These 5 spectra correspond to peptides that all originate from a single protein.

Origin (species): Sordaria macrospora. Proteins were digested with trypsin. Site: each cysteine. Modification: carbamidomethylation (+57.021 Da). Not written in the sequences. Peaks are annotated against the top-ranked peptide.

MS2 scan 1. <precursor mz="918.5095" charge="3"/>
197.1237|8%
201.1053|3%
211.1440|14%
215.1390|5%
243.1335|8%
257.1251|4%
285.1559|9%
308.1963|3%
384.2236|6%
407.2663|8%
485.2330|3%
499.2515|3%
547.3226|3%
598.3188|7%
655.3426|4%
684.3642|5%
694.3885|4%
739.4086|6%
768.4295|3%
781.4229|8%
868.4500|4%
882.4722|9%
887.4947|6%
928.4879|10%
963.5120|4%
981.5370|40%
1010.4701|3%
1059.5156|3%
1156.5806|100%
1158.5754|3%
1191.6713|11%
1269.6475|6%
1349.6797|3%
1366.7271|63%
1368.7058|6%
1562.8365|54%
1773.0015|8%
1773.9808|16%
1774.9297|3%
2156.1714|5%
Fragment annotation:
547.32  y5
694.39  y6
781.42  y7
928.49  y8
1059.52  y9
1156.58  y10
1269.65  y11
1366.73  y12
1562.84  y14
1773.00  y16
2156.17  y20
243.13  b2
499.25  b5
598.32  b6
655.34  b7
768.43  b8
882.47  b9
981.54  b10
1191.67  b12
1349.68  y12-17
963.51  b10-18
215.14  a2
211.14  int. PI
257.13  int. AGQ
285.16  int. GQV
308.20  int. PIP
384.22  int. VGIN
407.27  int. VPIP
Peptide: IEAGQVGINVPIPVPLPMFSFTGNKK
Probability: 0.99

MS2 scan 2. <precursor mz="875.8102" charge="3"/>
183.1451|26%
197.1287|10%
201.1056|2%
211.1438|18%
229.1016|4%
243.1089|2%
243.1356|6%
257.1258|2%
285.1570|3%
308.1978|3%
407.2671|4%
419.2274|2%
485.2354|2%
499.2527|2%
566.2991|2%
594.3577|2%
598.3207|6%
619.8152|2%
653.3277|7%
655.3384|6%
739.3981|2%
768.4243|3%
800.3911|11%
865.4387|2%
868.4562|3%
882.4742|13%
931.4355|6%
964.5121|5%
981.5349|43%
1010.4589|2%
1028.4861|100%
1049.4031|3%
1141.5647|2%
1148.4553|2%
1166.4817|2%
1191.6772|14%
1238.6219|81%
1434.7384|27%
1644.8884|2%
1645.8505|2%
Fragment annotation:
419.23  y4
566.30  y5
653.33  y6
800.39  y7
931.44  y8
1028.49  y9
1141.56  y10
1238.62  y11
619.82  y11^2+
1434.74  y13
1644.89  y15
243.14  b2
499.25  b5
598.32  b6
655.34  b7
768.42  b8
882.47  b9
981.53  b10
1191.68  b12
1010.46  y9-18
865.44  b9-17
964.51  b10-17
197.13  int. VP
201.11  int. PM-28
211.14  int. PI
229.10  int. PM
257.13  int. AGQ
285.16  int. GQV
308.20  int. PIP
407.27  int. VPIP
Peptide: IEAGQVGINVPIPVPLPMFSFTGNK
Probability: 0.99

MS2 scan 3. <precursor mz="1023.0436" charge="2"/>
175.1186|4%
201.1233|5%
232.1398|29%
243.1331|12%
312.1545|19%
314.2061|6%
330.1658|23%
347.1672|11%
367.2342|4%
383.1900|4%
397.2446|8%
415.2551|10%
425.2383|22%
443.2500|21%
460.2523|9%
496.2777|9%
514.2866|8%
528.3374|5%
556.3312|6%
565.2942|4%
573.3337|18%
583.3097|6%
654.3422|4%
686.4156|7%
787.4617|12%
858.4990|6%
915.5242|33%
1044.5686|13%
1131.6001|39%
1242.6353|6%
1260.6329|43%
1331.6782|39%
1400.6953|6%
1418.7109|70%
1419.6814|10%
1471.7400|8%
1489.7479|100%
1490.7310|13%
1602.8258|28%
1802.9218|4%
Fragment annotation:
175.12  y1
232.14  y2
347.17  y3
460.25  y4
573.33  y5
686.42  y6
787.46  y7
858.50  y8
915.52  y9
1044.57  y10
1131.60  y11
1260.63  y12
1331.68  y13
1418.71  y14
1489.75  y15
1602.83  y16
243.13  b2
330.17  b3
443.25  b4
556.33  b5
1242.64  y12-18
1400.70  y14-18
1471.74  y15-18
312.15  b3-18
425.24  b4-18
415.26  a4
528.34  a5
201.12  int. SL
314.21  int. SLI
Peptide: IESLIASAESEGATILLDGR
Probability: 0.99

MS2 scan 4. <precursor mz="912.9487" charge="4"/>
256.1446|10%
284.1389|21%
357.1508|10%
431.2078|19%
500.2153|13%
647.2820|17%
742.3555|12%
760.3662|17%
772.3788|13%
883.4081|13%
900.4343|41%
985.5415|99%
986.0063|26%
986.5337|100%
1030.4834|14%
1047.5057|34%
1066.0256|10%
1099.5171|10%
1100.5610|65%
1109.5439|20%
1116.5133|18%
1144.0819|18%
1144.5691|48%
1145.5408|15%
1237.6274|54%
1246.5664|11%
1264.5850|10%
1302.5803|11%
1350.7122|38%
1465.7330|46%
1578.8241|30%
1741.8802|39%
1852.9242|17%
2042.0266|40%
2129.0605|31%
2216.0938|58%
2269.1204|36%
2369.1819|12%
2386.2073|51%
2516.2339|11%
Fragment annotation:
985.54  y9
1100.56  y10
1237.63  y11
1350.71  y12
1465.73  y13
1578.82  y14
1741.88  y15
986.01  y17^2+
2042.03  y18
2129.06  y19
2216.09  y20
2386.21  y22
500.22  b4
647.28  b5
760.37  b6
1116.51  b9
1852.92  y16-17
2269.12  y21-18
2369.18  y22-17
2516.23  y23-17
742.36  b6-18
256.14  int. PW-28
284.14  int. PW
357.15  int. NNQ
431.21  int. PWF
772.38  int. PWFINN
Peptide: DTPWFINNQFVASSATQYIDLHDPATNNLVTR
Probability: 0.99

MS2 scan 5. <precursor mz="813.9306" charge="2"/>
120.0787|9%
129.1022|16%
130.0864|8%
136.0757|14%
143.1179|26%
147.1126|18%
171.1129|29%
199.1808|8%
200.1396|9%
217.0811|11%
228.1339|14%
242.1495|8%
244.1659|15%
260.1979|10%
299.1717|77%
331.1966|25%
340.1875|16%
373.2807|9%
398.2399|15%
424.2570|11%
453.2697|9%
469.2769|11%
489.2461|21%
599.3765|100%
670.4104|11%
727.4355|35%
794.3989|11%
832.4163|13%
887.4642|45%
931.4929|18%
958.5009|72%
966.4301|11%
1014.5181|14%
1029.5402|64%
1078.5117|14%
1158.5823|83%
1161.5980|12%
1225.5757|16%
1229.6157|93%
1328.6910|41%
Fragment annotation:
147.11  y1
260.20  y2
373.28  y3
599.38  y5
670.41  y6
727.44  y7
887.46  y8
958.50  y9
1029.54  y10
1158.58  y11
1229.62  y12
1328.69  y13
171.11  b2
299.17  b3
398.24  b4
469.28  b5
129.10  y1-18
130.09  y1-17
143.12  a2
200.14  int. QV-28
228.13  int. QV
242.15  int. LQ
340.19  int. PEL
453.27  int. PELL
Peptide: GLQVAEAACGAPELLK
Probability: 0.99

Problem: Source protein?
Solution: methylmalonate-semialdehyde dehydrogenase (CoA acylating) (SMACR_04851, A0A8S8ZY10).

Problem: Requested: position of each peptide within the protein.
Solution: DTPWFINNQFVASSATQYIDLHDPATNNLVTR (90-121), GLQVAEAACGAPELLK (192-207), IESLIASAESEGATILLDGR (417-436), IEAGQVGINVPIPVPLPMFSFTGNK (514-538), IEAGQVGINVPIPVPLPMFSFTGNKK (514-539).

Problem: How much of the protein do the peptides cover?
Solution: Covered residues: 94/586 (16%).